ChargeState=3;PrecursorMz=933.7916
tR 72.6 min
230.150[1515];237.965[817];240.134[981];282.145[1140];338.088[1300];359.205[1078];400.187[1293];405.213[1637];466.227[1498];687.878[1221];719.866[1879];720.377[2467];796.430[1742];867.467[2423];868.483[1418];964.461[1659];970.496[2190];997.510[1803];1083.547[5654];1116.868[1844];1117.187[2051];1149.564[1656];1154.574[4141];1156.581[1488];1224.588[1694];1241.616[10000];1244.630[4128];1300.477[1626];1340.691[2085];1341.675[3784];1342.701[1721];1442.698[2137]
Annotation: 230.150 internal TK, 405.213 b3, 796.430 y7, 867.467 y8, 970.496 b8, 1083.547 y10, 1154.574 y11, 1156.581 b9, 1224.588 y12-17, 1241.616 y12, 1340.691 y13
Sequence: (+43.01)-IFTKPDPQWDSTVSASEAENGVHLK
Confidence: 90%
Other candidates: none found
PTMs: carbamylation on the N-terminus
Formula: C123H187N33O42
Calculated monoisotopic mass: 2798.3511 Da
Error: +0.7 ppm
Backbone bonds with an ion: 9 of 24
Order not fixed by the main ion series: I1-T3, K4-Q8, D10-T12, S16-E17, E19-K25

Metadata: The specimen is from Homo sapiens. Sample details: strain: U2OS; extract: His10-SUMO-2 conjugate purification (denaturing). The protein sample was treated with trypsin for digestion. Ions fragmented via HCD.